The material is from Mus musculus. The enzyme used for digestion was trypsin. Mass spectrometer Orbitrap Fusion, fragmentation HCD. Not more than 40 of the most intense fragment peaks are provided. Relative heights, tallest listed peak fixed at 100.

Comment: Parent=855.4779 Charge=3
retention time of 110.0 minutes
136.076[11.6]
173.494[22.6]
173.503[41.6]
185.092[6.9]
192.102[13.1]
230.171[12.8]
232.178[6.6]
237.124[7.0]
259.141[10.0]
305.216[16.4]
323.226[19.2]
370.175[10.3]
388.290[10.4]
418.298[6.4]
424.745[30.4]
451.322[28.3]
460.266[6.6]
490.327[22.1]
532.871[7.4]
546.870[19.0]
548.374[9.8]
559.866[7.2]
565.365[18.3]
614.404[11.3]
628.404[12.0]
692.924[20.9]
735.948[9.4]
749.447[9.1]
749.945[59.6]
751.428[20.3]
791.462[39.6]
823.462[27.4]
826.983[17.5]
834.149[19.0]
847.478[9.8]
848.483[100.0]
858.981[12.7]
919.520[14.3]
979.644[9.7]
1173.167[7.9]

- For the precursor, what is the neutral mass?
  Take the m/z, subtract 1.00728, multiply what remains by 3, and you get 2563.412 Da.

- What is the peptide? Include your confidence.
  {"(+304.21)-LK(+304.21)EIYENM(+15.99)APGENK(+304.21)": "very strong"}

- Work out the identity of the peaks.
  imm(Y) = 136.076, tag ion = 305.216, b1 = 418.298, y5++ = 424.745, y1 = 451.322, y6++ = 460.266, b3++ = 490.327, b4++ = 546.870, y2 = 565.365, b5++ = 628.404, b6++ = 692.924, b7++ = 749.945, y4 = 751.428, b8++ = 823.462, precursor-CH4SO+++ = 834.149, y5 = 848.483, b9++ = 858.981, y6 = 919.520, b3 = 979.644

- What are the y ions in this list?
  y1, y2, y4, y5 and y6.

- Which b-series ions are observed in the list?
  b1, b3, b4, b5, b6, b7, b8 and b9.